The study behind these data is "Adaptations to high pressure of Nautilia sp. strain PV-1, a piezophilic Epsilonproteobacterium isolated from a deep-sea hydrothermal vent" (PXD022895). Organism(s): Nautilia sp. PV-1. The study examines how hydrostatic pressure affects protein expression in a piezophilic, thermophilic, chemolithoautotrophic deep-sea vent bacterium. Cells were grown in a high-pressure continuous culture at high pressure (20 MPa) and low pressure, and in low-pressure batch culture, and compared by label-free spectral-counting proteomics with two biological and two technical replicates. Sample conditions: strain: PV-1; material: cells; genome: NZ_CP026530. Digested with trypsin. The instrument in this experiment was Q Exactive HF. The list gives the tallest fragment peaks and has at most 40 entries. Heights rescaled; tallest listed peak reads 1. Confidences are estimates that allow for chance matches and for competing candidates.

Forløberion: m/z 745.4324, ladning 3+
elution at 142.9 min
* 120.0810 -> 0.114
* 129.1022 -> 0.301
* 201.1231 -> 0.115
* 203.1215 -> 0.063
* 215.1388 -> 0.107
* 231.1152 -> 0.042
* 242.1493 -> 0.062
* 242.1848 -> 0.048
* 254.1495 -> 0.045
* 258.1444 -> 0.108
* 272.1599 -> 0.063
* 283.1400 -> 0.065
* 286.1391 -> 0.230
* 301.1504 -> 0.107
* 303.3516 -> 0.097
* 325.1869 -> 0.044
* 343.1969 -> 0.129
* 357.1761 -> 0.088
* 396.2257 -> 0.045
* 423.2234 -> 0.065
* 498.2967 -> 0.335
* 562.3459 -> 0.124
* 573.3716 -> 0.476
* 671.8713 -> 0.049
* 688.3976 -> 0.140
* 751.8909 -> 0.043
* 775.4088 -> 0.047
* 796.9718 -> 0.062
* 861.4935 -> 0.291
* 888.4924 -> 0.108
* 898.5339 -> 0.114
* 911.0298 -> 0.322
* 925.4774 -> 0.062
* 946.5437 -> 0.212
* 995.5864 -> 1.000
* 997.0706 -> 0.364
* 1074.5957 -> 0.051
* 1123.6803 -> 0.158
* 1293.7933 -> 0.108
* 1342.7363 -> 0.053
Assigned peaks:
| m/z | ion |
|---|---|
| 573.3716 | y5 |
| 688.3976 | y6 +N[+0.9840] |
| 898.5339 | y8 +PL |
| 995.5864 | y9 +P |
| 498.2967 | y9++ |
| 1123.6803 | y10 +K |
| 562.3459 | y10++ |
| 1293.7933 | y12 +GI |
| 796.9718 | y15++ +DAL |
| 861.4935 | y16++ +E |
| 911.0298 | y17++ +V |
| 946.5437 | y18++ +A |
| 997.0706 | y19++ +T |
| 242.1493 | b3 +AGI |
| 343.1969 | b4 +T |
| 325.1869 | b4-H2O |
| 396.2257 | b5-H2O |
| 215.1388 | int IT |
| 242.1848 | int IK |
| 254.1495 | int GIT-H2O |
| 272.1599 | int GIT |
| 357.1761 | int DALG |
| 423.2234 | int PPLN[+0.9840] |
Leading candidate: AGITAVEDALGIKPPLN[+0.9840]ALLTR, firm
Mods: deamidation on N17
Molecular formula: C100H172N26O31
Calculated mass: 2233.2682 Da
Mass error: +3.2 ppm
Share of listed intensity explained: 73%
Bond coverage: 11 of 21
Precursor neutral mass: 2233.275 Da